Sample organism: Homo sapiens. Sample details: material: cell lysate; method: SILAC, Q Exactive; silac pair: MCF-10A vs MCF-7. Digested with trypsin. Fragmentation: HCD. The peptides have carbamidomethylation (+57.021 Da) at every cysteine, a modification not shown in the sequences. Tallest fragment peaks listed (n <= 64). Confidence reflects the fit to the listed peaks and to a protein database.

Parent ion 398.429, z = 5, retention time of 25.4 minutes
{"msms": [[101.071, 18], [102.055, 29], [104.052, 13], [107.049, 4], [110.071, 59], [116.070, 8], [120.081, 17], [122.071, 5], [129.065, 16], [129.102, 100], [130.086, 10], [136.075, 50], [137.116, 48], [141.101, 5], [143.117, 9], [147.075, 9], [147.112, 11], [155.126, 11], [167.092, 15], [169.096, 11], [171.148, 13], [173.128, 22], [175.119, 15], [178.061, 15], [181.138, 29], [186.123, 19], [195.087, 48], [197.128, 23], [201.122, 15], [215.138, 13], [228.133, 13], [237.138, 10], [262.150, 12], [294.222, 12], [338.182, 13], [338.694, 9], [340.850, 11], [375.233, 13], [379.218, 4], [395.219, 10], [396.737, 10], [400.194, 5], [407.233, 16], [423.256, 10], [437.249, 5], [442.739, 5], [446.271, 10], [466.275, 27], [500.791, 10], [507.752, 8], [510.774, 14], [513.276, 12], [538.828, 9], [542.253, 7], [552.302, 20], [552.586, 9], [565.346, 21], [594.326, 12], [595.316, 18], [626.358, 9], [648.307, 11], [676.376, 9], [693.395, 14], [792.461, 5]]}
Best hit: GHYKGQQIGKVVQVYRK
How sure: 0.99
Formula: C90H146N28O23; Stretches of unproven order: G1-H2, Y3-Q7, G9-K10, Y15-R16
Fragment assignments:
m/z 101.071: imm. Q
m/z 110.071: imm. H
m/z 129.102: y1-H2O
m/z 130.086: y1-NH3
m/z 136.075: imm. Y
m/z 147.112: y1
m/z 167.092: a2
m/z 195.087: b2
m/z 338.694: y5-NH3++
m/z 396.737: y6++
m/z 400.194: b7++
m/z 446.271: y7++
m/z 466.275: y3
m/z 538.828: y9++
m/z 565.346: y4
m/z 676.376: y5-NH3
m/z 693.395: y5
m/z 792.461: y6